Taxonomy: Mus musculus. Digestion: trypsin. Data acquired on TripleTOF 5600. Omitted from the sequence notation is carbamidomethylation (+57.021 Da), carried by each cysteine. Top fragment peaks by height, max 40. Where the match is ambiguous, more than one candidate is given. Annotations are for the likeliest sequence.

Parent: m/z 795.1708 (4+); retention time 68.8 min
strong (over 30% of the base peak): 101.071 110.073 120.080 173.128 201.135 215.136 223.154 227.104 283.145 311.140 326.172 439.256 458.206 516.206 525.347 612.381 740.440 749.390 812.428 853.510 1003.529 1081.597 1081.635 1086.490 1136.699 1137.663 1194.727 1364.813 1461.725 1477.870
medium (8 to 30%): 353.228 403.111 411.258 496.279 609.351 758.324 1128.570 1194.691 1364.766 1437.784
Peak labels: 101.071 = imm(Q); 110.073 = imm(H); 120.080 = imm(F); 283.145 = a2; 311.140 = b2; 403.111 = int GDDD; 458.206 = b3; 525.347 = y4; 612.381 = y5; 740.440 = y6; 812.428 = y22^3; 853.510 = y7; 1086.490 = b9; 1136.699 = y10
Matches:
1) FYFIGDDDLLEILGQSTNPSVIQSHLKK | high
Mods: none; Theoretical neutral mass: 3176.6394 Da; Bonds covered: 9 of 27; Organism: Mus musculus; Observed mass: 3176.654 Da